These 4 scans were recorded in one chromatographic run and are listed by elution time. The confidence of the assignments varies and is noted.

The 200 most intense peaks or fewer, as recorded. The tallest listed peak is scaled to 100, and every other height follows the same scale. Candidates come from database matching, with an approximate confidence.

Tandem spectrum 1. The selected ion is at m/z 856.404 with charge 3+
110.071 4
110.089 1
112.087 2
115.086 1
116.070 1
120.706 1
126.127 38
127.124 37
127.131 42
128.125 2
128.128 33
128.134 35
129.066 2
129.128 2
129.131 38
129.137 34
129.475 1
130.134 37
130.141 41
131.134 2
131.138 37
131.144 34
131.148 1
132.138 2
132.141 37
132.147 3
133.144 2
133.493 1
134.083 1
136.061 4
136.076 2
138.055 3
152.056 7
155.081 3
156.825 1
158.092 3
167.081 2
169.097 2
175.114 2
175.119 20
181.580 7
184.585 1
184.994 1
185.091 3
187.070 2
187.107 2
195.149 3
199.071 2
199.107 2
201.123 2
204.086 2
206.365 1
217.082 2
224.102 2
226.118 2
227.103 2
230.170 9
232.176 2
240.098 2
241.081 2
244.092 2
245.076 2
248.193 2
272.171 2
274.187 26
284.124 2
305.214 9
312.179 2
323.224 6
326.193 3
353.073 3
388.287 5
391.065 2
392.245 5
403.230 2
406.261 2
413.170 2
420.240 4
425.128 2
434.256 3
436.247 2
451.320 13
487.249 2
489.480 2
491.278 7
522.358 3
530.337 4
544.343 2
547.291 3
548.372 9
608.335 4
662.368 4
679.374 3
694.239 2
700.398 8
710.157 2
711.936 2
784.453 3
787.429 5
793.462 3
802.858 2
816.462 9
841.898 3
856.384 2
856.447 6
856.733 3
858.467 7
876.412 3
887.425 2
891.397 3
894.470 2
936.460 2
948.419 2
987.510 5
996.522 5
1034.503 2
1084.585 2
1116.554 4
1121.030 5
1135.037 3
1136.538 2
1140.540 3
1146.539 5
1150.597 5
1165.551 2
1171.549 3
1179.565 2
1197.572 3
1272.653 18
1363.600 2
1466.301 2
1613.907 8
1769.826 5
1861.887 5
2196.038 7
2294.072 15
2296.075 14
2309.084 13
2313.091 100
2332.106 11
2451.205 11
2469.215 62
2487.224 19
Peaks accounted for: 175.119 [y1]; 274.187 [y2]; 403.230 [y3]; 700.398 [y6]; 787.429 [y7]; 858.467 [y8]; 987.510 [y9]; 1116.554 [y10]; 1272.653 [y11]; 1861.887 [y17]; 392.245 [b1]; 158.092 [y1-NH3]; 487.249 [y4-NH3]; 608.335 [b3-H3PO4]; 679.374 [b4-H3PO4]; 894.470 [b6-H3PO4]; 1197.572 [b9-H3PO4]; 841.898 [b13-H3PO4++]; 1769.826 [b14-H3PO4]; 2196.038 [b18-H3PO4]; 112.087 [imm R-NH3]; 305.214 [tag ion]; 126.127 [tag reporter]; 127.124 [tag reporter]; 127.131 [tag reporter]; 128.125 [tag reporter]; 128.128 [tag reporter]; 128.134 [tag reporter]; 129.128 [tag reporter]; 129.131 [tag reporter]; 129.137 [tag reporter]; 130.134 [tag reporter]; 130.141 [tag reporter]; 131.134 [tag reporter]; 131.138 [tag reporter]; 131.144 [tag reporter]; 131.148 [tag reporter]; 132.138 [tag reporter]; 132.141 [tag reporter]; 132.147 [tag reporter]; 133.144 [tag reporter]
Best hit: [TMTpro]-SFS[Phospho]ASQSTDREEASPVTEVR (75%); or [TMTpro]-SFSAS[Phospho]QSTDREEASPVTEVR (15%)
Too few site-determining ions to place the modification firmly.
Precursor neutral mass: 2566.190 Da

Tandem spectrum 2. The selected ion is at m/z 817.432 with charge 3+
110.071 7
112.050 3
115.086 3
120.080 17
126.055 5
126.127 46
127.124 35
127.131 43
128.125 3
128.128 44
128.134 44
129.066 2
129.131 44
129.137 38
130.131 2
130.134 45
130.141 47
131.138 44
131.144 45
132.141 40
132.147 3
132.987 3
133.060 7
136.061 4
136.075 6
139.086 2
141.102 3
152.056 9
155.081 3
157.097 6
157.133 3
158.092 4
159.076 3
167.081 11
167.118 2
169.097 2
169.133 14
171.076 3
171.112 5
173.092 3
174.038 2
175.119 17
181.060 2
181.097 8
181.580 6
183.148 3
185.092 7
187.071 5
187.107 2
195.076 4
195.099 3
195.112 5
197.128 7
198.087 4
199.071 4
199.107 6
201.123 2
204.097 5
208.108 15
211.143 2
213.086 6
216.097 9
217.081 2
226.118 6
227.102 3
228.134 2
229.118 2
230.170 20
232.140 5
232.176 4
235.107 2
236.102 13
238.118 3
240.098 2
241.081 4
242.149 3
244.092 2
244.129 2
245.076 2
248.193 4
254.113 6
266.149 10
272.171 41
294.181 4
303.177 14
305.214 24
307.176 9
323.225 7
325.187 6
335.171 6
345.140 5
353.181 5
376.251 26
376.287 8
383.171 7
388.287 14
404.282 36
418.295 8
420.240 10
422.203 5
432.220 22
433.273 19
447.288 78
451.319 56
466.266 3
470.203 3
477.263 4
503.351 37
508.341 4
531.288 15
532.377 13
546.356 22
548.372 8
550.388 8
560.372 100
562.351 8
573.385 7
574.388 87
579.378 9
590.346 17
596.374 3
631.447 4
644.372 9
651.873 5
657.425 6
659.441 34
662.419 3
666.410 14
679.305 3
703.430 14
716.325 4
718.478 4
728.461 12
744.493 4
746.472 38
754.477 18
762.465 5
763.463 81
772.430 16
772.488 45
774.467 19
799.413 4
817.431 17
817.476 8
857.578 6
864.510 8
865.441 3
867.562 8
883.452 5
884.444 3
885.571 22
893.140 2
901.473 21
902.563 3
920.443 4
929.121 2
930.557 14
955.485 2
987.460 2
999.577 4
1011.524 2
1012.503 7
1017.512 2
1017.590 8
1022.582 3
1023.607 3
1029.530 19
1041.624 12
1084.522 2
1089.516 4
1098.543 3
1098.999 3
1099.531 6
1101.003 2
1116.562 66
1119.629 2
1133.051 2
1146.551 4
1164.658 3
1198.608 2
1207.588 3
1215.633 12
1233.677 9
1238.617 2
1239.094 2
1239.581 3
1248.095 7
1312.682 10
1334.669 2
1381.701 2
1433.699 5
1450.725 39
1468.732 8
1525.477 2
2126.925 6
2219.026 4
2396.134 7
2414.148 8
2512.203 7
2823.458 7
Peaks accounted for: 451.319 [y1]; 579.378 [y2]; 666.410 [y3]; 763.463 [y4]; 864.510 [y5]; 1022.582 [y7]; 1119.629 [y8]; 1433.699 [y10]; 433.273 [b1]; 546.356 [b2]; 659.441 [b3]; 746.472 [b4]; 930.557 [b6]; 1017.590 [b7]; 1164.658 [b8]; 562.351 [y2-NH3]; 728.461 [b4-H2O]; 999.577 [b7-H2O]; 1233.677 [b9-H3PO4]; 631.447 [a3]; 718.478 [a4]; 902.563 [a6]; 817.431 [precursor+++]; 120.080 [imm F]; 305.214 [tag ion]; 126.127 [tag reporter]; 127.124 [tag reporter]; 127.131 [tag reporter]; 128.125 [tag reporter]; 128.128 [tag reporter]; 128.134 [tag reporter]; 129.131 [tag reporter]; 129.137 [tag reporter]; 130.131 [tag reporter]; 130.134 [tag reporter]; 130.141 [tag reporter]; 131.138 [tag reporter]; 131.144 [tag reporter]; 132.141 [tag reporter]; 132.147 [tag reporter]
Best hit: [TMTpro]-QLLSPSSFS[Phospho]PSATPSQK[TMTpro] (80%); or [TMTpro]-QLLSPSSFSPS[Phospho]ATPSQK[TMTpro] (15%)
Too few site-determining ions to place the modification firmly.
Precursor neutral mass: 2449.274 Da

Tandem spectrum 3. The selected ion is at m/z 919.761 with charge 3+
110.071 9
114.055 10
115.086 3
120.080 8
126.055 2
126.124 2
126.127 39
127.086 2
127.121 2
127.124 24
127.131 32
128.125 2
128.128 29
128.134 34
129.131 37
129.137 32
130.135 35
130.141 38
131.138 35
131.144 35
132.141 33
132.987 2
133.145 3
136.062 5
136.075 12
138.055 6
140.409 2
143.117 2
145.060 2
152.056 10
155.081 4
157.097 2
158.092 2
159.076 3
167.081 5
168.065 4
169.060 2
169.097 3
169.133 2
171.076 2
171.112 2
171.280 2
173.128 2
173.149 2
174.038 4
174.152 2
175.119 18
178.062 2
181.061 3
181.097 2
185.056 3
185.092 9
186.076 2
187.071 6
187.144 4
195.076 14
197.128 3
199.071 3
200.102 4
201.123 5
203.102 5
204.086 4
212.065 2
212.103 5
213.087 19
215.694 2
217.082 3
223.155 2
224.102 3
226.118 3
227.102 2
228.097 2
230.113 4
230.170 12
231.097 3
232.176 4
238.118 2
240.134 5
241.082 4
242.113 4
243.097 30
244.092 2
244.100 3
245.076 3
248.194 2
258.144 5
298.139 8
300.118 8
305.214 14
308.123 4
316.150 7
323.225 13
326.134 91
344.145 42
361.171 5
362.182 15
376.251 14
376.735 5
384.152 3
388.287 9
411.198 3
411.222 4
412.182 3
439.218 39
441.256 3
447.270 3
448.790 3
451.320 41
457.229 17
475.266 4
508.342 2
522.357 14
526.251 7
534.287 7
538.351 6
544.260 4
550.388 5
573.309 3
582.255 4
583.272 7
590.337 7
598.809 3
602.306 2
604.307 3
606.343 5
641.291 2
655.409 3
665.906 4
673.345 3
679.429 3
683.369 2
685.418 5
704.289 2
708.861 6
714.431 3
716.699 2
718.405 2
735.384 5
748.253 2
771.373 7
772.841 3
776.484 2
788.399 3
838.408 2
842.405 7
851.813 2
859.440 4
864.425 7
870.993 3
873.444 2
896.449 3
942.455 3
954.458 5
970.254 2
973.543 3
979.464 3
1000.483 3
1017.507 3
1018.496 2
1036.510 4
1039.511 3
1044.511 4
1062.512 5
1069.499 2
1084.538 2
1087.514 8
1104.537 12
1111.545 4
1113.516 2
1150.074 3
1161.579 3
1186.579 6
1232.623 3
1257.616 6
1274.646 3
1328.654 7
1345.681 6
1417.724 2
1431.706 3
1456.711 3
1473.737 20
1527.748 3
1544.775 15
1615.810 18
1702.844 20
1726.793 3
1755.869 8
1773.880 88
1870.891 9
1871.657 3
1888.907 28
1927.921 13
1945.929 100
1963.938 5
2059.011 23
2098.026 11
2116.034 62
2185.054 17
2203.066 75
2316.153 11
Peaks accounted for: 175.119 [y1]; 590.337 [y5]; 114.055 [b1]; 243.097 [b2]; 344.145 [b3]; 457.229 [b4]; 544.260 [b5]; 158.092 [y1-NH3]; 573.309 [y5-NH3]; 788.399 [y7-H3PO4]; 859.440 [y8-H3PO4]; 1017.507 [y10-H3PO4]; 1104.537 [y11-H3PO4]; 602.306 [y12-H3PO4++]; 1274.646 [y13-H3PO4]; 1345.681 [y14-H3PO4]; 673.345 [y14-H3PO4++]; 708.861 [y15-H3PO4++]; 1473.737 [y16-H3PO4]; 1544.775 [y17-H3PO4]; 1615.810 [y18-H3PO4]; 1702.844 [y19-H3PO4]; 1773.880 [y20-H3PO4]; 1888.907 [y21-H3PO4]; 1945.929 [y22-H3PO4]; 2059.011 [y23-H3PO4]; 2116.034 [y24-H3PO4]; 2203.066 [y25-H3PO4]; 2316.153 [y26-H3PO4]; 326.134 [b3-H2O]; 439.218 [b4-H2O]; 526.251 [b5-H2O]; 583.272 [b6-H2O]; 316.150 [a3]; 143.117 [int GL-CO]; 145.060 [int SG]; 159.076 [int AS]; 171.112 [int GL]; 173.128 [int LS-CO]; 187.071 [int DA]; 200.102 [int AAG]; 201.123 [int LS]; 203.102 [int ET-CO]; 212.103 [int ASA-H2O]; 213.087 [int ET-H2O]; 230.113 [int ASA]; 231.097 [int ET]; 240.134 [int LSG-H2O]; 244.092 [int GDA]; 258.144 [int LSG]; 126.124 [tag reporter]; 126.127 [tag reporter]; 127.121 [tag reporter]; 127.124 [tag reporter]; 127.131 [tag reporter]; 128.125 [tag reporter]; 128.128 [tag reporter]; 128.134 [tag reporter]; 129.131 [tag reporter]; 129.137 [tag reporter]; 130.135 [tag reporter]; 130.141 [tag reporter]; 131.138 [tag reporter]; 131.144 [tag reporter]; 132.141 [tag reporter]; 133.145 [tag reporter]; 244.100 [b2 13C]
Best hit: [Acetyl]-AETLSGLGDASAAGAAAVSSAAS[Phospho]ETGTRR (50%); or [Acetyl]-AETLSGLGDASAAGAAAVS[Phospho]SAASETGTRR (25%); or [Acetyl]-AETLSGLGDASAAGAAAVSS[Phospho]AASETGTRR (20%)
Too few site-determining ions to place the modification firmly.
Precursor neutral mass: 2756.261 Da

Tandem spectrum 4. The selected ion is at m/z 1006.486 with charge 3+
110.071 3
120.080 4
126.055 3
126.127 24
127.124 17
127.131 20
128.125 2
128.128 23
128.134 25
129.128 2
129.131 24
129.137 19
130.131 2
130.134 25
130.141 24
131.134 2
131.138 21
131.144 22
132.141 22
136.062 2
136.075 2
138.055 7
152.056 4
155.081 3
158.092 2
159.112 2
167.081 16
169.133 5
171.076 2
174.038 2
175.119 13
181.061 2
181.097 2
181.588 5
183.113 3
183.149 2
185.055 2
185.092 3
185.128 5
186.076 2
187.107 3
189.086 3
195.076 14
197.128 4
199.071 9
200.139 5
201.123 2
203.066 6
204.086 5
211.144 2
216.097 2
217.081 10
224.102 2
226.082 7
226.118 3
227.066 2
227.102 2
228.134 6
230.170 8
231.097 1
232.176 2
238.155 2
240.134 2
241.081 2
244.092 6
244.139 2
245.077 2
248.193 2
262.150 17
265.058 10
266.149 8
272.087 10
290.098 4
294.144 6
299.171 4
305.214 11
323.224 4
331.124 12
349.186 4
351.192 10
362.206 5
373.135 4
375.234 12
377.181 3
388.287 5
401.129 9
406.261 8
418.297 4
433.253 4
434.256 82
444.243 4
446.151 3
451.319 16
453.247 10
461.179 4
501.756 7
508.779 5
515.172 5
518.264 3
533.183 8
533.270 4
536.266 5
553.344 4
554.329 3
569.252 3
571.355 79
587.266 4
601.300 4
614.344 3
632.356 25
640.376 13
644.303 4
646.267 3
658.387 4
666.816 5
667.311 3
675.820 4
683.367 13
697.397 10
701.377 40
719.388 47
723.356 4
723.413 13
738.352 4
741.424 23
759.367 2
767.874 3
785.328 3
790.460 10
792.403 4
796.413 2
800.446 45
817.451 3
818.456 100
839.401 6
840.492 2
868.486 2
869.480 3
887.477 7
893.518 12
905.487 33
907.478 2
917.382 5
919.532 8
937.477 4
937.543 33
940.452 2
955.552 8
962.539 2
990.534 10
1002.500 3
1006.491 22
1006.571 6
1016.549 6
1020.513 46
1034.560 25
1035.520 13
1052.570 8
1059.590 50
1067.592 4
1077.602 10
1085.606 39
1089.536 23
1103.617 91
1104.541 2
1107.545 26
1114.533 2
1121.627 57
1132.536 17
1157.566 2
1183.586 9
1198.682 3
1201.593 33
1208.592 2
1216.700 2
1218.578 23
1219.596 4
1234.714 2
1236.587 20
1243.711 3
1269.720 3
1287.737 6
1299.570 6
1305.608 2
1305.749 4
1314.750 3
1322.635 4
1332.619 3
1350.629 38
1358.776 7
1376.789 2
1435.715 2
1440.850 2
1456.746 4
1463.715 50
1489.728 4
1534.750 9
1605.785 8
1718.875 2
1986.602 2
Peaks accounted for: 175.119 [y1]; 262.150 [y2]; 375.234 [y3]; 571.355 [y5]; 738.352 [y6]; 839.401 [y7]; 1035.520 [y9]; 518.264 [y9++]; 1299.570 [y11]; 434.256 [b1]; 632.356 [b3]; 719.388 [b4]; 818.456 [b5]; 905.487 [b6]; 1020.513 [b7]; 1107.545 [b8]; 1236.587 [b9]; 1350.629 [b10]; 1463.715 [b11]; 1534.750 [b12]; 1605.785 [b13]; 1718.875 [b14]; 158.092 [y1-NH3]; 244.139 [y2-H2O]; 553.344 [y5-H2O]; 554.329 [y5-NH3]; 640.376 [y6-H3PO4]; 741.424 [y7-H3PO4]; 840.492 [y8-H3PO4]; 937.543 [y9-H3PO4]; 1104.541 [y10-H3PO4]; 1201.593 [y11-H3PO4]; 601.300 [y11-H3PO4++]; 1456.746 [y14-H3PO4]; 614.344 [b3-H2O]; 701.377 [b4-H2O]; 800.446 [b5-H2O]; 887.477 [b6-H2O]; 1002.500 [b7-H2O]; 1089.536 [b8-H2O]; 1218.578 [b9-H2O]; 1332.619 [b10-H2O]; 406.261 [a1]; 790.460 [a5]; 1208.592 [a9]; 1322.635 [a10]; 1435.715 [a11]; 159.112 [int SV-CO]; 169.133 [int PV-CO]; 171.076 [int TS-H2O]; 183.113 [int VT-H2O]; 183.149 [int IP-CO]; 185.055 [int SD-H2O]; 185.128 [int IA]; 187.107 [int SV]; 189.086 [int TS]; 197.128 [int PV]; 199.071 [int SE-H2O]; 200.139 [int NI-CO]; 201.123 [int VT]; 203.066 [int SD]; 211.144 [int IP]; 216.097 [int EN-CO]; 217.081 [int SE]; 226.082 [int EN-H2O]; 228.134 [int NI]; 244.092 [int EN]; 265.058 [int PS[Phospho]]; 272.087 [int SDS-H2O]; 290.098 [int SDS]; 299.171 [int NIA]; 331.124 [int SEN]; 446.151 [int DSEN]; 461.179 [int PS[Phospho]PV]; 587.266 [int PTSVSD]; 305.214 [tag ion]; 126.127 [tag reporter]; 127.124 [tag reporter]; 127.131 [tag reporter]; 128.125 [tag reporter]; 128.128 [tag reporter]; 128.134 [tag reporter]; 129.128 [tag reporter]; 129.131 [tag reporter]; 129.137 [tag reporter]; 130.131 [tag reporter]; 130.134 [tag reporter]; 130.141 [tag reporter]; 131.134 [tag reporter]; 131.138 [tag reporter]; 131.144 [tag reporter]; 132.141 [tag reporter]
Best hit: [TMTpro]-EPTSVSDSENIAAIPS[Phospho]PVTS[Phospho]PVLSR (98%)
Formula: C117[13C]7H208N30[15N]2O50P2; Matched intensity: 64%; Bond coverage: 20 of 24; Precursor neutral mass: 3016.436 Da; Order taken from the database: P2-T3, P15-S16, P17-V18, P21-V22

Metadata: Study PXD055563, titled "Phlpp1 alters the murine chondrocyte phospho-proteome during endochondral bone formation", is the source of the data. Species of origin: Mus musculus. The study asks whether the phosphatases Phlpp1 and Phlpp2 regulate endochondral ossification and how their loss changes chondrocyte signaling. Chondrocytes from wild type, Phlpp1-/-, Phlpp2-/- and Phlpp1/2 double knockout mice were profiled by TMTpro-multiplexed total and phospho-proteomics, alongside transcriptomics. Conditions of this sample: material: chondrocytes; extract: phosphopeptide enriched (Fe-NTA); fraction: 08. The digestion used trypsin. Data were collected on Orbitrap Fusion Lumos.